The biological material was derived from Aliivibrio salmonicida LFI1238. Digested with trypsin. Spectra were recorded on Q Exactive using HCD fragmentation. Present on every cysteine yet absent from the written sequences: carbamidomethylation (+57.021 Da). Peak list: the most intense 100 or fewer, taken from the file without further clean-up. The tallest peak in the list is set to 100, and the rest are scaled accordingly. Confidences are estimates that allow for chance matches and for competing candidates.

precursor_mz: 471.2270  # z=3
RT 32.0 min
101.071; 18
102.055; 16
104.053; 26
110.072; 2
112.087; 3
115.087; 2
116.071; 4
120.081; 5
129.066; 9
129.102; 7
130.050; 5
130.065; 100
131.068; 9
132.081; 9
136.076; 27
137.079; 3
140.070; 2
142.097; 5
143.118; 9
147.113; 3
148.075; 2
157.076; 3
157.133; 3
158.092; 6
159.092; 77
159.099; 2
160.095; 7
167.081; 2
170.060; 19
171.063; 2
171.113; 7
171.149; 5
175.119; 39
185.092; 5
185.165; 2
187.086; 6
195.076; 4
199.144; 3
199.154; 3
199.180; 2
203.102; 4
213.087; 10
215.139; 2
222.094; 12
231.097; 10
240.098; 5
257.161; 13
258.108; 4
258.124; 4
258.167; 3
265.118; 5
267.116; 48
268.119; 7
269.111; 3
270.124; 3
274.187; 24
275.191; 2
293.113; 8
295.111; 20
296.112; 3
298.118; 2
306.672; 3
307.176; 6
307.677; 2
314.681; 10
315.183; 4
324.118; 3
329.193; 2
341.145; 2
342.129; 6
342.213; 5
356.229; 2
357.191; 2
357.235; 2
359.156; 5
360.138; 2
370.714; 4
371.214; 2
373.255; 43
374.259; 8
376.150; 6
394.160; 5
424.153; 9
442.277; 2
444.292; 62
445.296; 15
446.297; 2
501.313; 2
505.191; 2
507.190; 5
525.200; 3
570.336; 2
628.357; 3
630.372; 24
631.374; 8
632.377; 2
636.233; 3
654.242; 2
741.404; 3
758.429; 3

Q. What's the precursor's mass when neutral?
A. From (m/z − 1.00728) × 3 we get 1410.659 Da.

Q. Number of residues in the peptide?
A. 11 residues long.

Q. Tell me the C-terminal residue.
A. Arginine (R).

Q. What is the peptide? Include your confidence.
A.
- MYETEQWAVVR	99%

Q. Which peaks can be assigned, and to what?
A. 175.119: y1, 274.187: y2, 373.255: y3, 444.292: y4, 630.372: y5, 758.429: y6, 295.111: b2, 424.153: b3, 525.200: b4, 654.242: b5, 158.092: y1-NH3, 257.161: y2-NH3, 356.229: y3-NH3, 307.176: y5-NH3 2+, 741.404: y6-NH3, 507.190: b4-H2O, 636.233: b5-H2O, 267.116: a2, 143.118: internal AV-CO, 171.113: internal AV, 171.149: internal VV-CO, 199.144: internal VV, 203.102: internal ET-CO, 213.087: internal ET-H2O, 231.097: internal ET, 240.098: internal EQ-H2O, 258.108: internal EQ, 258.124: internal WA, 265.118: internal YE-CO, 293.113: internal YE, 341.145: internal TEQ-H2O, 342.129: internal ETE-H2O, 357.191: internal WAV, 359.156: internal TEQ, 360.138: internal ETE, 376.150: internal YET-H2O, 394.160: internal YET, 101.071: immonium Q, 102.055: immonium E, 104.053: immonium M, 112.087: immonium R-NH3, 136.076: immonium Y, 159.092: immonium W, 137.079: immonium Y iso1, 160.095: immonium W iso1, 268.119: a2 iso1, 275.191: y2 iso1, 296.112: b2 iso1, 307.677: y5-NH3 2+ iso1, 374.259: y3 iso1, 445.296: y4 iso1, 446.297: y4 iso2, 631.374: y5 iso1, 632.377: y5 iso2